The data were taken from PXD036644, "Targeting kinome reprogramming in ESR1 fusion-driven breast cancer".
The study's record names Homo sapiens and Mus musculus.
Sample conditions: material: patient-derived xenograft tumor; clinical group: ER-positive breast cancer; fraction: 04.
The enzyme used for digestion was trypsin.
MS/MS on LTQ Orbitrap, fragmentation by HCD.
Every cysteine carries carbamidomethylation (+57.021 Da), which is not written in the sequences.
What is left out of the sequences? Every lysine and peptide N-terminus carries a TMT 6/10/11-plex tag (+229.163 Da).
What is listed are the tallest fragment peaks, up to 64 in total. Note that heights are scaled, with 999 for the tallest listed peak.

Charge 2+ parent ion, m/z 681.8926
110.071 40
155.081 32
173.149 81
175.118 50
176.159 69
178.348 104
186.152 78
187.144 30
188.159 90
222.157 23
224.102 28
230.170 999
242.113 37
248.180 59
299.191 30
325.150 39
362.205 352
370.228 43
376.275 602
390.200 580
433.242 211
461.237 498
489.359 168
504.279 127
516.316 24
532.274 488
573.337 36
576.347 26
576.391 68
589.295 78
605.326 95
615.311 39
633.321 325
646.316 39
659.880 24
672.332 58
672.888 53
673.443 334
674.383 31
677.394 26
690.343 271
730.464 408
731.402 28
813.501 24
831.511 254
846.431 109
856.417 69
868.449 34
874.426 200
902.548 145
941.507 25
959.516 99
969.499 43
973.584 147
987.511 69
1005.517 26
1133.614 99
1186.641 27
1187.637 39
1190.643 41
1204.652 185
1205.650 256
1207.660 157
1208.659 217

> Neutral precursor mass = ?
With 1.00728 as the proton mass, (m/z − 1.00728) × 2 = 1361.771 Da.

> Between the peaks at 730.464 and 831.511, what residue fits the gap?
That is a gap of 101.047, so it matches threonine (T) (residue mass 101.048).

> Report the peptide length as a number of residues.
9 amino acid residues.

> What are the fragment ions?
m/z 155.081: GP internal
m/z 224.102: GPS-H2O internal
m/z 230.170: whole tag
m/z 242.113: GPS internal
m/z 362.205: a1
m/z 376.275: y1
m/z 390.200: b1
m/z 433.242: a2
m/z 461.237: b2
m/z 489.359: y2
m/z 504.279: a3
m/z 532.274: b3
m/z 576.391: y3
m/z 605.326: a4
m/z 615.311: b4-H2O
m/z 633.321: b4
m/z 672.332: b5-H2O
m/z 672.888: precursor-H2O^2+
m/z 673.443: y4
m/z 690.343: b5
m/z 730.464: y5
m/z 813.501: y6-H2O
m/z 831.511: y6
m/z 846.431: a7
m/z 856.417: b7-H2O
m/z 874.426: b7
m/z 902.548: y7
m/z 959.516: a8
m/z 969.499: b8-H2O
m/z 973.584: y8
m/z 987.511: b8

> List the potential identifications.
CAATGPSIK, secure, 99%

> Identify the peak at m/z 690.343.
The ion observed at m/z 690.343 is b5. It represents the first 5 residues (CAATG), charge 1+.

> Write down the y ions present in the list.
y1, y2, y3, y4, y5, y6, y7 and y8.